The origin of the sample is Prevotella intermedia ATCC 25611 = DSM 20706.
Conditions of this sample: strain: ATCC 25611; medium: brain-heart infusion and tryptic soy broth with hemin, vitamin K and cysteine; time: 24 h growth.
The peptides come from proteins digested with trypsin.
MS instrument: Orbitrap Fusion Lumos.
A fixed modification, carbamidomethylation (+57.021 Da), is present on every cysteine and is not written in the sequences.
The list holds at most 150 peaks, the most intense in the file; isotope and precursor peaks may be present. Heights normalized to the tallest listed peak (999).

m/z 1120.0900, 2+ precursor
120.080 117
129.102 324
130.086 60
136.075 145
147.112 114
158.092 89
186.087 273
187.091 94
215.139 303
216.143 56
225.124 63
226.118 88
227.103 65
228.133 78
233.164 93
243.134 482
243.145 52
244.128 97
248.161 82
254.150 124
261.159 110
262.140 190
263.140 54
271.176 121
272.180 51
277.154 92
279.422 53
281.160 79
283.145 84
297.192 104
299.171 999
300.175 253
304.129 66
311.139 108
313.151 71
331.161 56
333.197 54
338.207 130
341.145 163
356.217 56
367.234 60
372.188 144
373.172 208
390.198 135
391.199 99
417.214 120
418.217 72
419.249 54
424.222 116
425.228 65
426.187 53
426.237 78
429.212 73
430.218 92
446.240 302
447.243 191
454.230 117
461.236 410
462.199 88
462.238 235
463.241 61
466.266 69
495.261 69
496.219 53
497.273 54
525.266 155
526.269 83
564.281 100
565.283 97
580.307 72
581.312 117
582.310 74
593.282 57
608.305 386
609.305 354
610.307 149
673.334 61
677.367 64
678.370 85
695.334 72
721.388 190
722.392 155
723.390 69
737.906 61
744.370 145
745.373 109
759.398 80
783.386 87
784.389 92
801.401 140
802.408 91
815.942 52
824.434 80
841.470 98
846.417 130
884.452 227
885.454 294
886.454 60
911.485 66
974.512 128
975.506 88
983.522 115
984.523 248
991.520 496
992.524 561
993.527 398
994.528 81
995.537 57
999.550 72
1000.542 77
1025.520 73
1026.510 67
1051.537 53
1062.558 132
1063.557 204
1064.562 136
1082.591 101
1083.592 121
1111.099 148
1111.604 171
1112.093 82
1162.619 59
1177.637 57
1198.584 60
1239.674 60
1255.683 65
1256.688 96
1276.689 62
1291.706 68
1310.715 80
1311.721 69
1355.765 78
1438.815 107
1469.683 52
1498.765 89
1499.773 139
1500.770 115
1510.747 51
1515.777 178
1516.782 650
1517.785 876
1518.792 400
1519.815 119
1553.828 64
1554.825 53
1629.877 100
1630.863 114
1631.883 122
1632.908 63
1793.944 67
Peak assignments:
m/z 120.080: immonium F
m/z 129.102: y1-H2O
m/z 130.086: y1-NH3
m/z 136.075: immonium Y
m/z 147.112: y1
m/z 215.139: a2
m/z 216.143: a2 isotope
m/z 225.124: b2-H2O
m/z 243.134: b2
m/z 244.128: y2-H2O
m/z 262.140: y2
m/z 263.140: y2 isotope
m/z 313.151: internal SDK-H2O
m/z 331.161: internal SDK
m/z 338.207: b3-H2O
m/z 356.217: b3
m/z 372.188: y3-H2O
m/z 373.172: y3-NH3
m/z 390.198: y3
m/z 424.222: internal YIF
m/z 425.228: internal YIF isotope
m/z 461.236: y4
m/z 462.199: internal FAQD
m/z 462.238: y4 isotope
m/z 463.241: y4 2nd isotope
m/z 495.261: internal YIFA
m/z 608.305: y5
m/z 678.370: b12^2+
m/z 721.388: y6
m/z 722.392: y6 isotope
m/z 723.390: y6 2nd isotope
m/z 783.386: b7-H2O
m/z 801.401: b7
m/z 802.408: b7 isotope
m/z 841.470: y14^2+
m/z 884.452: y7
m/z 911.485: b8-H2O
m/z 983.522: y8
m/z 1026.510: b9-H2O
m/z 1082.591: y9
m/z 1083.592: y9 isotope
m/z 1111.099: precursor-H2O^2+
m/z 1111.604: precursor-H2O^2+ isotope
m/z 1256.688: b11
m/z 1310.715: y11
m/z 1311.721: y11 isotope
m/z 1438.815: y12
m/z 1553.828: y13
m/z 1554.825: y13 isotope
Possible sequences:
1. ELISDKDKN(deam)LVVYIFAQDK: 0.80
Neutral mass: 2238.165 Da